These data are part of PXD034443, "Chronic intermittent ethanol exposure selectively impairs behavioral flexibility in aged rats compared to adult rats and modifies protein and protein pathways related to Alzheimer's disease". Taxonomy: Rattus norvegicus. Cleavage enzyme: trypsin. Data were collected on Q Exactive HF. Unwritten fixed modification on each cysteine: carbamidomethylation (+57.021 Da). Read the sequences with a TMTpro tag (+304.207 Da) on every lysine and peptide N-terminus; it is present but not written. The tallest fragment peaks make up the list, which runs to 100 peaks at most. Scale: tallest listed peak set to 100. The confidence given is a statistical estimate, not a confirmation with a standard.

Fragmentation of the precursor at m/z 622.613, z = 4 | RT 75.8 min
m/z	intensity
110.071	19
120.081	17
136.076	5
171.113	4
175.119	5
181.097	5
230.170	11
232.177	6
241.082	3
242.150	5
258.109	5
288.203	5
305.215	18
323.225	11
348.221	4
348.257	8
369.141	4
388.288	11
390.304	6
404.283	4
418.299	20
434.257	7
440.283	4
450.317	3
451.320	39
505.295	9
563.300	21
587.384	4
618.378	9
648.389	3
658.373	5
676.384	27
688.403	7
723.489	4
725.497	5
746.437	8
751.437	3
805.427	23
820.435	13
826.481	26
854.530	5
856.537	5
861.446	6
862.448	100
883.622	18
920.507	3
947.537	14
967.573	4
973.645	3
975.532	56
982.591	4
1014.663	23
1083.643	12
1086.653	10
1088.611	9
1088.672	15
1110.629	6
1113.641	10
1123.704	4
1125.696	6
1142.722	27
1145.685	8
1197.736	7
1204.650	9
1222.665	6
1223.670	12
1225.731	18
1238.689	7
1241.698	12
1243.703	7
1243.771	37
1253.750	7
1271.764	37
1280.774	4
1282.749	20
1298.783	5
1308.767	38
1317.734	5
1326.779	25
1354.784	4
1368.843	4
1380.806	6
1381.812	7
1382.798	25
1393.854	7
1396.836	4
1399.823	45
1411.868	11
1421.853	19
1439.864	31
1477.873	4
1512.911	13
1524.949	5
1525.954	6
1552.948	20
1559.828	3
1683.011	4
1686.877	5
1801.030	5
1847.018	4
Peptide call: EELEGLIQEQMKK
Chance of being right: 0.99
Alternative assignments: none
Modifications: only the fixed ones
Monoisotopic mass: 2486.4236 Da
Explained intensity: 44%
Cleavages seen: 12 of 12
Organism: Rattus norvegicus
Observed mass: 2486.423 Da
Marked peaks: 171.113 (internal-GL) | 242.150 (internal-IQ) | 258.109 (internal-QE) | 305.215 (cleaved tag) | 434.257 (b1) | 451.320 (y1) | 563.300 (b2) | 648.389 (a3) | 658.373 (b3-H2O) | 676.384 (b3) | 805.427 (b4) | 862.448 (b5) | 883.622 (y2) | 947.537 (a6) | 975.532 (b6) | 1014.663 (y3) | 1088.611 (b7) | 1125.696 (y4-NH3) | 1142.722 (y4) | 1253.750 (y5-H2O) | 1271.764 (y5) | 1381.812 (y6-H2O) | 1382.798 (y6-NH3) | 1399.823 (y6) | 1512.911 (y7) | 1683.011 (y9)